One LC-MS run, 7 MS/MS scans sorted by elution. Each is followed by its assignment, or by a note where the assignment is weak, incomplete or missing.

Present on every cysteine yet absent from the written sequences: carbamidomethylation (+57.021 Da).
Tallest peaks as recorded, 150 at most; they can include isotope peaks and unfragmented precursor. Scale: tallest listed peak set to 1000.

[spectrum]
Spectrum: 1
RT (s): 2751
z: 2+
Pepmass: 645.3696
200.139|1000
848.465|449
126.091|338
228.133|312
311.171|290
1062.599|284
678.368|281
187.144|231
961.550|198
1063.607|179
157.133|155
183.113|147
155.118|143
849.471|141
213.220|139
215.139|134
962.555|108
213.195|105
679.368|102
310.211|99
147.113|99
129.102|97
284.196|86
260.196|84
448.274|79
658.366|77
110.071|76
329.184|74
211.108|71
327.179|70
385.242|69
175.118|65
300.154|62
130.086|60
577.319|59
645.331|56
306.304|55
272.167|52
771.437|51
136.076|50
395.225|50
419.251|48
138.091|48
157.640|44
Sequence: NLTIK[Acetyl]TESTLK
Confidence in the match: 0.99
Error: +0.6 ppm | Cleavages seen: 8 of 10 | Residues the ladder does not order: N1-L2, S8-T9
Ions assigned: 147.113 y1, 260.196 y2, 448.274 y4, 577.319 y5, 678.368 y6, 848.465 y7, 961.550 y8, 1062.599 y9, 228.133 b2, 329.184 b3, 129.102 y1-18, 130.086 y1-17, 211.108 b2-17, 311.171 b3-18, 200.139 a2, 187.144 int. LT-28, 215.139 int. LT, 284.196 int. IK[Acetyl], 385.242 int. TIK[Acetyl], 126.091 imm. K(ac)-17, 679.368 y6 13C, 849.471 y7 13C, 962.555 y8 13C, 1063.607 y9 13C

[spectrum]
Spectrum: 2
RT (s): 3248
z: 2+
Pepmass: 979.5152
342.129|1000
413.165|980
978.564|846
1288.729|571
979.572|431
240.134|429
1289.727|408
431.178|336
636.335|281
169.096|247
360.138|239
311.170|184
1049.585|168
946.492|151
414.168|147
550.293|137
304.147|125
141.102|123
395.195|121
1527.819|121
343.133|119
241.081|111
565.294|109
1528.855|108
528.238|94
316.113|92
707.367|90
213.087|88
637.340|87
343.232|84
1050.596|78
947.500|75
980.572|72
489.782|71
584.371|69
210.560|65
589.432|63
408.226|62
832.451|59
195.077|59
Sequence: [Acetyl]-SETAPAAPAAAPPAEK[Acetyl]APVK
Confidence in the match: 0.85
Alternatives: [Acetyl]-SETAPAAPAAAPPAEKAPVK[Acetyl], probability 0.05
Error: +0.1 ppm | Cleavages seen: 7 of 19 | From protein: Histone H1.2 (H1-2, P16403) | Protein positions: 2-21 | Residues the ladder does not order: S1-T3, P8-A10, A11-E15, K16-A17, P18-K20
Ions assigned (top candidate): 343.232 y3, 584.371 y5, 1049.585 y10, 1288.729 y13, 1527.819 y16, 360.138 b3, 431.178 b4, 528.238 b5, 241.081 b2-18, 342.129 b3-18, 413.165 b4-18, 141.102 int. AP-28, 169.096 int. AP, 240.134 int. APA, 311.170 int. APAA, 408.226 int. PAAPA, 565.294 int. PPAEK[Acetyl], 636.335 int. PPAEK[Acetyl]A, 343.133 b3-18 13C, 414.168 b4-18 13C, 637.340 int. PPAEK[Acetyl]A 13C, 1050.596 y10 13C, 1289.727 y13 13C

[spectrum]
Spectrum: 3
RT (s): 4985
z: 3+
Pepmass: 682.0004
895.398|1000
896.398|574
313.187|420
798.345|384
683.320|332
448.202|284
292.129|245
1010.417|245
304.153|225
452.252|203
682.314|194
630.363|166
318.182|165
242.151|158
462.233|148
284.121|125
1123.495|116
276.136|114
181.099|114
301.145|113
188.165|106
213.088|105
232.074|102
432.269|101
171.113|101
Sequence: FGIAAK[Acetyl]YQIDPDACFSAK
Confidence in the match: 0.90
Error: +1.1 ppm | Cleavages seen: 7 of 17 | From protein: Non-selective voltage-gated ion channel VDAC1 (VDAC1, P21796) | Protein positions: 219-236 | Residues the ladder does not order: F1-I3, A4-K6, Y7-Q8, D12-C14, F15-K18
Ions assigned: 452.252 y4, 798.345 y7, 895.398 y8, 448.202 y8^2, 1010.417 y9, 1123.495 y10, 318.182 b3, 630.363 b6, 171.113 int. GI, 213.088 int. DP, 232.074 int. AC, 242.151 int. AK[Acetyl], 292.129 int. YQ, 313.187 int. AAK[Acetyl], 462.233 int. K[Acetyl]YQ, 896.398 y8 13C

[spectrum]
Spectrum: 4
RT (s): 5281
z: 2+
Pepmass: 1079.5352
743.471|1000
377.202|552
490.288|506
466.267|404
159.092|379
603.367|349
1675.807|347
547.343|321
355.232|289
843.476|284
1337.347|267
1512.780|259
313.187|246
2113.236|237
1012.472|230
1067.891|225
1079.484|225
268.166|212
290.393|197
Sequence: ELAK[Acetyl]YEYMEEQVILTEK
Confidence in the match: 0.60
Ions assigned: 377.202 y3, 490.288 y4, 603.367 y5, 466.267 b4-18, 355.232 int. LAK[Acetyl]

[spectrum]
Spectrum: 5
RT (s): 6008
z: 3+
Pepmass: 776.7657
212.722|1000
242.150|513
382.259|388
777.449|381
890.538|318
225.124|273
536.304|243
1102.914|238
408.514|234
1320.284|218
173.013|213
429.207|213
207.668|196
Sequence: LQQLEDKLNNELLAK[Acetyl]FLEK
Confidence in the match: 0.55
Ions assigned: 536.304 y4, 890.538 y7, 242.150 b2, 225.124 b2-17

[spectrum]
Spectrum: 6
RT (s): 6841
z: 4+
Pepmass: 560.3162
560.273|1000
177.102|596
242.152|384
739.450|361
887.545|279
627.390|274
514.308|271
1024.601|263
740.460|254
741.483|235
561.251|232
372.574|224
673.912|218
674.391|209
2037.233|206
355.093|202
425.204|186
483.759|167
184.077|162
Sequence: GFNDDVLLQIVHFLLNRPK
Confidence in the match: 0.90
Error: +1.6 ppm | Cleavages seen: 5 of 18 | From protein: Large ribosomal subunit protein mL65 (MRPS30, Q9NP92) | Protein positions: 412-430 | Residues the ladder does not order: G1-L7, L8-V11, F13-L14, N16-K19
Ions assigned: 514.308 y4, 627.390 y5, 887.545 y7, 1024.601 y8, 739.450 y12^2, 674.391 y11-17^2, 177.102 a2

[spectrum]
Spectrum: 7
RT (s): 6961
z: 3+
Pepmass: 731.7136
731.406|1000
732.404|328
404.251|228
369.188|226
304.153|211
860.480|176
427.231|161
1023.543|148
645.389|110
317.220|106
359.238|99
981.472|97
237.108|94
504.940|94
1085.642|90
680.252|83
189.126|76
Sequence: NMAEQIIQEIYSQIQSK[Acetyl]K
Confidence in the match: 0.80
Alternatives: NMAEQIIQEIYSQIQSKK[Acetyl], probability 0.10
From protein: Transketolase (TKT, P29401) | Protein positions: 265-282
Ions assigned (top candidate): 317.220 y2, 404.251 y3, 645.389 y5, 860.480 y7, 1023.543 y8

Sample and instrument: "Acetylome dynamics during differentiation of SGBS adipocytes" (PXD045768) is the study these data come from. The sample is from Homo sapiens. Conditions of this sample: strain: SGBS; material: differentiating adipocytes (cells); treatment: adipogenic differentiation; extract: acetyl-lysine immunoaffinity enriched peptides. Proteolysis: trypsin. Recorded on Q Exactive HF.